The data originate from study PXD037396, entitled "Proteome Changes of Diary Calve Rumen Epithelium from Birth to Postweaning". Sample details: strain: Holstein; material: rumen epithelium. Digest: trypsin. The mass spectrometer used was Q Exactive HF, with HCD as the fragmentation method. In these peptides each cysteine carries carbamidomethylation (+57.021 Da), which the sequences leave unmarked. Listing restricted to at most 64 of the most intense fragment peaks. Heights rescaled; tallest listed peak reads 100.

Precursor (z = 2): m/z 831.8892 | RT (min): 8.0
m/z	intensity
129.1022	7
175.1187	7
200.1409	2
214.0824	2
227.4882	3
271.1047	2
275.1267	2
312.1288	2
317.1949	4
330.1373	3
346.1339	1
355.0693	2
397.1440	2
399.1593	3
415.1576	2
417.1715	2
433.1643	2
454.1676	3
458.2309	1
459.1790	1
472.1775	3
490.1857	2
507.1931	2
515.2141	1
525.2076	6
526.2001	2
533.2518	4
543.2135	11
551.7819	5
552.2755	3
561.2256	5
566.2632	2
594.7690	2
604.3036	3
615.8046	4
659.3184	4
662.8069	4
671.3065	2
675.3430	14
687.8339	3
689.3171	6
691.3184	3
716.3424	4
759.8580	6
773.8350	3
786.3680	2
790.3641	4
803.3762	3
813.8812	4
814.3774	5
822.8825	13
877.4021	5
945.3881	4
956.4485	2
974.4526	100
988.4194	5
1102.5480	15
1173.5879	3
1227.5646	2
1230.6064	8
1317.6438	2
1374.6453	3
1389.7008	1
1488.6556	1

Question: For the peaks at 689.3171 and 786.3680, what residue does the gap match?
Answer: A residue mass of 97.0528, that of proline (P), matches the observed gap of 97.0509.

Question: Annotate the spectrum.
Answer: 175.12 y1 +R, 317.19 y3 +AA, 604.30 y6 +ASE, 675.34 y7 +A, 790.36 y8 +D, 877.40 y9 +S, 974.45 y10 +P, 1102.55 y11 +K, 551.78 y11²⁺, 1173.59 y12 +A, 1230.61 y13 +G, 615.80 y13²⁺, 1317.64 y14 +S, 659.32 y14²⁺, 1374.65 y15 +G, 687.83 y15²⁺, 716.34 y16²⁺ +G, 759.86 y17²⁺ +S, 803.38 y18²⁺ +S, 346.13 b5, 433.16 b6 +S, 490.19 b7 +G, 561.23 b8 +A, 689.32 b9 +K, 786.37 b10 +P, 988.42 b12 +SD, 1488.66 b18, 956.45 y10-H2O, 214.08 b3-H2O, 271.10 b4-H2O, 415.16 b6-H2O, 472.18 b7-H2O, 543.21 b8-H2O, 671.31 b9-H2O, 822.88 p-H2O²⁺, 200.14 internal AK

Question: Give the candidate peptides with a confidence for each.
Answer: GSSGGSGAKPSDAASEAAR (confidence 0.99)

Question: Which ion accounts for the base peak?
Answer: m/z 974.4526 is labelled y10, which refers to the last 10 residues (PSDAASEAAR), charge 1+.